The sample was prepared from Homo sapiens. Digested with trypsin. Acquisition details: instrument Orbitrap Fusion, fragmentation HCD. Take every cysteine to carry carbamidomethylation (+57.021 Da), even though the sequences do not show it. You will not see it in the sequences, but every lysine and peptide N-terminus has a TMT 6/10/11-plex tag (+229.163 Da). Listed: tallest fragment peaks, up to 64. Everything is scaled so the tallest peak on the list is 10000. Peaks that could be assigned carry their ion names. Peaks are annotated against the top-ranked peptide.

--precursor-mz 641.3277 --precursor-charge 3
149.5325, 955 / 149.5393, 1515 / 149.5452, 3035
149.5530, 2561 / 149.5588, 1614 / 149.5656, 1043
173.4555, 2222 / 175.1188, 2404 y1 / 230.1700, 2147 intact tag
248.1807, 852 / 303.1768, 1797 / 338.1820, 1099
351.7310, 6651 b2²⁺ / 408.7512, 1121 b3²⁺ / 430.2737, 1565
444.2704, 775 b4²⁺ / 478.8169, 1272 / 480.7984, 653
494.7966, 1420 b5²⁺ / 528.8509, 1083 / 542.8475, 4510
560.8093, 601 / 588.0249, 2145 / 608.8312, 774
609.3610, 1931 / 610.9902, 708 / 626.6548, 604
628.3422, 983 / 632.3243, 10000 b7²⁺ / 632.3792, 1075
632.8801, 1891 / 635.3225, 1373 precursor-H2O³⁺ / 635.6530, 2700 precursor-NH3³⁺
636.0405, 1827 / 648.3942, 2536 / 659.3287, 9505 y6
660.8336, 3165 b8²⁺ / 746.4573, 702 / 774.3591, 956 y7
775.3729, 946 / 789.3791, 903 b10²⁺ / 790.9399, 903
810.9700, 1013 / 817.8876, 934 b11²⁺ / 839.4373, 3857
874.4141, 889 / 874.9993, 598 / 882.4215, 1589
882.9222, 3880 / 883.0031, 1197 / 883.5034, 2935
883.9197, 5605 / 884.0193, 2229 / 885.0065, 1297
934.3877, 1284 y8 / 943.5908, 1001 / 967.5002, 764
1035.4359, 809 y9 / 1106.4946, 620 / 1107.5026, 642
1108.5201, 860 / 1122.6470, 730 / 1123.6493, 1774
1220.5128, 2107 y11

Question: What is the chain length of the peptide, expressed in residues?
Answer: A total of 13 residues.

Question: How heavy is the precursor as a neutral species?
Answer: The expression (m/z − 1.00728) × 3 evaluates to 1920.961 Da.

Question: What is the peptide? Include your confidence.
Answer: KDNATCDGPCGLR
ID confidence: very high, 99%
Competing matches: n/a

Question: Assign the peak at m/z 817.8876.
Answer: The m/z 817.8876 peak is b11²⁺, meaning the first 11 residues (KDNATCDGPCG), charge 2+.

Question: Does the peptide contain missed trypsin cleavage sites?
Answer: 1, C-terminal to K1.